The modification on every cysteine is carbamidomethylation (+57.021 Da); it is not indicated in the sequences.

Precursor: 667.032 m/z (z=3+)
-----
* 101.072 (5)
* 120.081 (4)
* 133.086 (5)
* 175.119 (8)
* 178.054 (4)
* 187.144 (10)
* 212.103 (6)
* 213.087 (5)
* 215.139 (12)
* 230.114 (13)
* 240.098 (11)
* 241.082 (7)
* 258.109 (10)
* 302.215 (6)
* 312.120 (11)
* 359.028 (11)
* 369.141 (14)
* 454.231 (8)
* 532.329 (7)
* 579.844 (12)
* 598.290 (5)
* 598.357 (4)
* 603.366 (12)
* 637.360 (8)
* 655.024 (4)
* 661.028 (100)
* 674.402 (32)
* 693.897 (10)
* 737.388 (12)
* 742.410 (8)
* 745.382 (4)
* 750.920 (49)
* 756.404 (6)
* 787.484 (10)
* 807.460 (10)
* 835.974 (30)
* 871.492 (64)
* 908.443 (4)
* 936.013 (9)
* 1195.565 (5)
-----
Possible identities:
1) QEAGINLDRNTLAAMLIR (confidence 99%)
Modified residues: none; Chemical formula: C84H147N27O27S; Theoretical neutral mass: 1998.0680 Da; Bonds covered: 13 of 17; Source protein: Bifunctional ligase/repressor BirA (birA, P06709); Protein positions: 227-244; Specificity: one end was not made by the enzyme
Assignments: 175.119 is y1, 532.329 is y4, 603.366 is y5, 674.402 is y6, 787.484 is y7, 579.844 is y10++, 637.360 is y11++, 693.897 is y12++, 750.920 is y13++, 807.460 is y14++, 835.974 is y15++, 871.492 is y16++, 936.013 is y17++, 258.109 is b2, 742.410 is y13-NH3++, 240.098 is b2-H2O, 241.082 is b2-NH3, 312.120 is b3-NH3, 369.141 is b4-NH3, 1195.565 is b11-NH3, 598.290 is b11-NH3++, 101.072 is a1, 230.114 is a2, 661.028 is parent-H2O+++, 187.144 is int. TL-CO, 215.139 is int. TL

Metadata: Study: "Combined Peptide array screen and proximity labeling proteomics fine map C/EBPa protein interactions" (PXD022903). Sampled organism(s): Homo sapiens. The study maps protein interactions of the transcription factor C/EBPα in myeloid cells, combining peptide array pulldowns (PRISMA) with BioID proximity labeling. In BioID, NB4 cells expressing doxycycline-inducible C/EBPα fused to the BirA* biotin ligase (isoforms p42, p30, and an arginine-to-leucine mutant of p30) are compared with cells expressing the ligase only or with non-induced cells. Proteins were subjected to digestion with trypsin. Fragmented using HCD.